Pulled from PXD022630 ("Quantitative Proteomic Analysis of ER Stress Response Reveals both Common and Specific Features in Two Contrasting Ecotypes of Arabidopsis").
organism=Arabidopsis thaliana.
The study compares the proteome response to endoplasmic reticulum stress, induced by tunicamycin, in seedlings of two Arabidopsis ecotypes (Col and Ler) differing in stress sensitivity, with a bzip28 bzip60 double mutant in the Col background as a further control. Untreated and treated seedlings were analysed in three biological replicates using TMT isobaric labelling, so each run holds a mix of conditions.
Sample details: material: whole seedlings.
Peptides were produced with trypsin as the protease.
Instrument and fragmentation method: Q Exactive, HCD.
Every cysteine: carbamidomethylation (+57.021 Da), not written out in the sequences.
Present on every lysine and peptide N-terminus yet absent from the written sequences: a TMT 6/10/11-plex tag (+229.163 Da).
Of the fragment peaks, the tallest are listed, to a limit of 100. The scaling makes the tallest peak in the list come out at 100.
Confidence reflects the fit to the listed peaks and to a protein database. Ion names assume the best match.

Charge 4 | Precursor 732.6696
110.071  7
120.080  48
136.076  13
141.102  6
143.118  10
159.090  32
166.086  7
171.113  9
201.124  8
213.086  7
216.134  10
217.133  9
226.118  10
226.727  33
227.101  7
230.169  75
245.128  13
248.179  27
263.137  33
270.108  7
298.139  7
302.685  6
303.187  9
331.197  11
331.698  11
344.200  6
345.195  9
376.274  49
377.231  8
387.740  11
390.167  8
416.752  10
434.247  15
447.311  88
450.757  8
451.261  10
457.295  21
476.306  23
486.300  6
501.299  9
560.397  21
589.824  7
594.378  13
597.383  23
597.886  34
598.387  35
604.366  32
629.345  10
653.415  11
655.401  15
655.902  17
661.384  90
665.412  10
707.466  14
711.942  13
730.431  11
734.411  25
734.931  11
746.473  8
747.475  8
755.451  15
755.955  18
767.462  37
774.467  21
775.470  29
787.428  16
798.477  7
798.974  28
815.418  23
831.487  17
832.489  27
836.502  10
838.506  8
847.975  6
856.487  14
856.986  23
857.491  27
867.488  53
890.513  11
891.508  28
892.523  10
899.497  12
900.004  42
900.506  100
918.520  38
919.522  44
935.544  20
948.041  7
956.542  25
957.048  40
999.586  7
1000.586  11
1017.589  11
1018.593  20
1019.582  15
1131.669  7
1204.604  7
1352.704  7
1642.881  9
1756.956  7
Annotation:
120.080,F immonium
230.169,cleaved tag
376.274,y1
377.231,b1
447.311,y2
476.306,b2
560.397,y3
597.383,y6^2
597.886,y6^2+i
598.387,y6^2+2i
604.366,b3
661.384,b4
707.466,y4
746.473,a5
774.467,b5
798.477,y10^2
831.487,b6
836.502,y5
899.497,y12^2
900.506,b7-18
918.520,b7
919.522,b7+i
999.586,b8-18
1017.589,b8
Candidates:
* FVQGLGSVLSDSSLDKEFIAK (confidence 0.99)
Modified residues: only the fixed ones | Chemical formula: C125[13C]12H222N27[15N]3O39 | Intensity explained: 42% | Backbone bonds with an ion: 16 of 20 | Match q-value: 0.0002 | Precursor neutral mass: 2926.649 Da | Order not shown by the fragments: S10-D11, S12-D15